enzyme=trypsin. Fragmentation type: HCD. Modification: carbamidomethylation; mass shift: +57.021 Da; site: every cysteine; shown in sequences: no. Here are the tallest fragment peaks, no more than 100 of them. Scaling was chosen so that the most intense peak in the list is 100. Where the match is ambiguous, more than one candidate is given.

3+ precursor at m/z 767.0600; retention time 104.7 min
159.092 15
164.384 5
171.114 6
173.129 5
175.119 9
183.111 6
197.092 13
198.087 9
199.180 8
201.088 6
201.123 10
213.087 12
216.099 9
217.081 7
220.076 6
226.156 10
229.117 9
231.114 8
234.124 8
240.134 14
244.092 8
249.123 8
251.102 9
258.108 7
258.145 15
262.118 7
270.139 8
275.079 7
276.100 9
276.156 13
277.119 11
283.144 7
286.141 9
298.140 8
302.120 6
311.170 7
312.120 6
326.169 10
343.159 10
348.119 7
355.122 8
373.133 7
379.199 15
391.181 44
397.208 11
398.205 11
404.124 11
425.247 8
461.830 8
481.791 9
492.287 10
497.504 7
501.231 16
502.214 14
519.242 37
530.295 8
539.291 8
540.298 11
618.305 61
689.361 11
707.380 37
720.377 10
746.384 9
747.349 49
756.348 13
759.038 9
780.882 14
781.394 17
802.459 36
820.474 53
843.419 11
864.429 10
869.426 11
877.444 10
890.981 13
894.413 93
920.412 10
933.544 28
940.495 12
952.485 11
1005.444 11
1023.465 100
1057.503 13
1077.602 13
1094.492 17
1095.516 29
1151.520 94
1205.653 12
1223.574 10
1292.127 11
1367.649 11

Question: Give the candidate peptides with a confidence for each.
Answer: LLQHGASLLGSAGAEFEVQDEK
P(correct): 99%

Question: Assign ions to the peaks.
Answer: int. LG = 171.11; int. SL-CO = 173.13; int. SL-H2O = 183.11; int. GAS-H2O = 198.09; a2 = 199.18; int. AE = 201.09; int. SL = 201.12; int. GAS = 216.10; int. EV = 229.12; int. QD = 244.09; int. EF-CO = 249.12; int. GAE = 258.11; y2-H2O = 258.15; y2 = 276.16; int. EF = 277.12; int. VQD = 343.16; int. QDE-H2O = 355.12; int. QDE = 373.13; y3 = 391.18; b4 = 492.29; y4-H2O = 501.23; y4-NH3 = 502.21; y4 = 519.24; b11-H2O++ = 530.30; y5 = 618.31; b7-H2O = 689.36; b7 = 707.38; y6 = 747.35; b8-H2O = 802.46; b8 = 820.47; b18++ = 890.98; y7 = 894.41; b9 = 933.54; y8-H2O = 1005.44; y8 = 1023.47; b11 = 1077.60; y9 = 1094.49; y10 = 1151.52; b13 = 1205.65

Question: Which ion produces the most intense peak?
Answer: m/z 1023.465 is labelled y8, which refers to the last 8 residues (EFEVQDEK), charge 1+.